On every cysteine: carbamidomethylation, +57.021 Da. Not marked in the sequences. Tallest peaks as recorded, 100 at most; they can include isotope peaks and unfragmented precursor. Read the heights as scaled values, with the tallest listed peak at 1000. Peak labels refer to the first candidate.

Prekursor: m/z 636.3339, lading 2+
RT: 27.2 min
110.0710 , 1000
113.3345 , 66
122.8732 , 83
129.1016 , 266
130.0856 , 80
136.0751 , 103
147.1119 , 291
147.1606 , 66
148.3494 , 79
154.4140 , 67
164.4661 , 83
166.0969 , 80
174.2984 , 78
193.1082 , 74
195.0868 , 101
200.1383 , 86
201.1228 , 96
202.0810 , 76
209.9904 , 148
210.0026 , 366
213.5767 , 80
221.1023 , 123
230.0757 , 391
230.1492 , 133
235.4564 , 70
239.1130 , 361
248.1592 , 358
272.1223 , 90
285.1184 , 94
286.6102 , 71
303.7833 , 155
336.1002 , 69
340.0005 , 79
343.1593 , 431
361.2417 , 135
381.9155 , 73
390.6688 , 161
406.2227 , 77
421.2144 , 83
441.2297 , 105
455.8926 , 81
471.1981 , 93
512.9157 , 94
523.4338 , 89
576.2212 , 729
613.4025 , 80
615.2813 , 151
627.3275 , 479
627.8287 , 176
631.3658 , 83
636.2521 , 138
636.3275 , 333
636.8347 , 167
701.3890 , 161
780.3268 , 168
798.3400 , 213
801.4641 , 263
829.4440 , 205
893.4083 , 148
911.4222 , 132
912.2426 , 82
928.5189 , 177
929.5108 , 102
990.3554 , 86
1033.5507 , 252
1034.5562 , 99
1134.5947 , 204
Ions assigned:
ion	m/z
immonium H	110.0710
y1-H2O	129.1016
y1-NH3	130.0856
y1	147.1119
b2-H2O	221.1023
y2-H2O	230.1492
b2	239.1130
y2	248.1592
y3	361.2417
b7-H2O++	390.6688
PTEI internal	441.2297
b4	471.1981
precursor-H2O++	627.3275
precursor-H2O++ 13C	627.8287
precursor++	636.3275
precursor++ 13C	636.8347
b7-H2O	780.3268
b7	798.3400
y7	801.4641
b8-H2O	893.4083
b8	911.4222
y9	1033.5507
y9 13C	1034.5562
y10	1134.5947
Candidates:
- HTTMPTEIITK - firm
Mass error: -4.6 ppm
Matched intensity: 50%
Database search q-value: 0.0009
Protein: Band 4.1-like protein 1 (LOC116288924, A0A6P8HGD4)

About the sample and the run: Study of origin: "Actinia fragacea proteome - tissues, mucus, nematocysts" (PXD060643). Derived from Actinia fragacea. Digestion of the proteins employed trypsin. The mass spectrometer used was Q Exactive HF, with HCD as the fragmentation method.